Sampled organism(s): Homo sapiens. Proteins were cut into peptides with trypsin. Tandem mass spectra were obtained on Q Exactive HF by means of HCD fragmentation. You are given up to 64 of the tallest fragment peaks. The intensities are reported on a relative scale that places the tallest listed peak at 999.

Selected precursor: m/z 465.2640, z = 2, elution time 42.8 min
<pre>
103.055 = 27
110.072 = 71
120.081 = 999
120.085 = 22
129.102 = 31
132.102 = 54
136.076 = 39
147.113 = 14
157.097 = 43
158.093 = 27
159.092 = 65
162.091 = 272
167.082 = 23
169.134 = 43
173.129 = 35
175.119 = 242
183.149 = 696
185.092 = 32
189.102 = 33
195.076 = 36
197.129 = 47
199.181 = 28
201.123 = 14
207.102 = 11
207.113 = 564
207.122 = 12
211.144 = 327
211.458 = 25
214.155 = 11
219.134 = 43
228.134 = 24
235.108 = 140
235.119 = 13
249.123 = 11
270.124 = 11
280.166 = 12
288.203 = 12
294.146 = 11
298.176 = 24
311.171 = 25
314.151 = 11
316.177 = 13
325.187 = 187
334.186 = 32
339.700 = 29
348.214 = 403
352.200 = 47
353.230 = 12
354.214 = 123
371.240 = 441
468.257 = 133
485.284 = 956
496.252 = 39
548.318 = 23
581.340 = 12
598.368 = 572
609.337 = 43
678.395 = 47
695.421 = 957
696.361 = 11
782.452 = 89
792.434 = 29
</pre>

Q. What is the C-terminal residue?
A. Arginine, symbol R.

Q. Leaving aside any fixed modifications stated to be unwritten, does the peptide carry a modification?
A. No reportable modification.

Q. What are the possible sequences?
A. FSPLNPVR
Match probability: 99%
Other possibilities: n/a

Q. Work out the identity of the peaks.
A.
y1 175.12
y3 371.24
y4 485.28
y5 598.37
y6 695.42
y6++ 348.21
y7 782.45
b2 235.11
y1-NH3 158.09
y3-H2O 353.23
y3-NH3 354.21
y4-NH3 468.26
y5-NH3 581.34
y6-NH3 678.40
y6-NH3++ 339.70
b3-H2O 314.15
a2 207.11
SP-CO internal 157.10
SP-H2O internal 167.08
PV-CO internal 169.13
PL-CO internal 183.15
SP internal 185.09
PV internal 197.13
PL internal 211.14
LN internal 228.13
SPL-H2O internal 280.17
SPL internal 298.18
NPV internal 311.17
PLN internal 325.19
imm F 120.08

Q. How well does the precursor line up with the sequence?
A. With a calculated m/z of 465.2638, the error comes to +0.4 ppm.

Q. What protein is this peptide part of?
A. Heterogeneous nuclear ribonucleoprotein H (HNRNPH1, P31943), residues 309 to 316 (other genes whose proteins hold it: 1).

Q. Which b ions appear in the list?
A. b2.